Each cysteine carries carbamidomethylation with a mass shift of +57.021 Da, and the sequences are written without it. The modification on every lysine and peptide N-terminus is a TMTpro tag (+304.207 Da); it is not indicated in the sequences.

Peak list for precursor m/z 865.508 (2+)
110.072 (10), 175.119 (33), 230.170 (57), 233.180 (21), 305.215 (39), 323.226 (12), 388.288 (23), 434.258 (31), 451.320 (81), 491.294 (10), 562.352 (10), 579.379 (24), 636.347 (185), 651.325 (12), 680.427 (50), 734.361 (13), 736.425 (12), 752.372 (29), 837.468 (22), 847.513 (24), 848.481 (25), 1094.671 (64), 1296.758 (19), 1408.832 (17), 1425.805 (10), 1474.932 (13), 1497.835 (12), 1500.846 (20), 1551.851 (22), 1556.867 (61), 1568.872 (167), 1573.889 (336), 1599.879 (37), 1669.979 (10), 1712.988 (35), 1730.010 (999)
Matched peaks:
y1 +R 175.119
y5 636.347
y8 +KLD 1296.758
b1 +E 434.258
b4 +KLD 1094.671
b7 +SLN 1408.832
precursor 1730.010
intact tag 305.215
Assignment: EKLDSLNFR
Confidence in the match: fairly confident, 90%
Modifications: only the fixed ones
Calculated mass: 1729.0020 Da
Cleavages seen: 4 of 8
Observed mass: 1729.001 Da
Stretches of unproven order: K2-D4, S5-N7

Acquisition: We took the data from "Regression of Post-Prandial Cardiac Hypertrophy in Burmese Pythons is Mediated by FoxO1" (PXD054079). The origin of the sample is Python bivittatus. Sample conditions: material: heart ventricle tissue; mixed: pooled feeding timepoints (TMT multiplex). Protease: trypsin. Instrument of acquisition: Q Exactive HF-X. Fragment peaks have been charge-reduced to 1+ wherever their charge could be determined.